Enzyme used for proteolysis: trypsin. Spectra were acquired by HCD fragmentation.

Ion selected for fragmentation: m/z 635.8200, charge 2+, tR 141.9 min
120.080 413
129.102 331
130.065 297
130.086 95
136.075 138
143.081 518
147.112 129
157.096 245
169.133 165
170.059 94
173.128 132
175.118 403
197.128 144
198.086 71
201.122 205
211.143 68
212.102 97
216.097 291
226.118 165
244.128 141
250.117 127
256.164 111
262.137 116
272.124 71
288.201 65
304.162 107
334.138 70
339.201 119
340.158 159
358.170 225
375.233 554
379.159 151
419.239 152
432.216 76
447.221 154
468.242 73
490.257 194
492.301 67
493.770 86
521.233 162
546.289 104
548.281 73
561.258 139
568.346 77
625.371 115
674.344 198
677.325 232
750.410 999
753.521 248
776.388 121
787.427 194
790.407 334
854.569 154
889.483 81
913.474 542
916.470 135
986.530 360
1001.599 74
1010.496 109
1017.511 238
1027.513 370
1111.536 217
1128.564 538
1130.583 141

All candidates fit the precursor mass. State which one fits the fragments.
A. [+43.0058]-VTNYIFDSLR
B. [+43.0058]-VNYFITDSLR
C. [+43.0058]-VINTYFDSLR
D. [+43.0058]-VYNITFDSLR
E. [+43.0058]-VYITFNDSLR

(A)
b and y ions matched to peaks: 12 for A, 6 for B, 7 for C, 6 for D and 6 for E.

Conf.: secure, 99%
Ions assigned: 120.080 -> Imm-F, 136.075 -> Imm-Y, 143.081 -> b1+, 173.128 -> int(SL-CO), 175.118 -> y1+, 198.086 -> int(TN-H2O), 201.122 -> int(SL), 216.097 -> int(TN), 226.118 -> b2-H2O+, 244.128 -> b2+, 288.201 -> y2+, 340.158 -> b3-H2O+, 358.170 -> b3+, 375.233 -> y3+, 379.159 -> int(TNY), 490.257 -> y4+, 521.233 -> b4+, 750.410 -> y6+, 913.474 -> y7+, 1010.496 -> y8-NH3+, 1027.513 -> y8+, 1111.536 -> y9-NH3+, 1128.564 -> y9+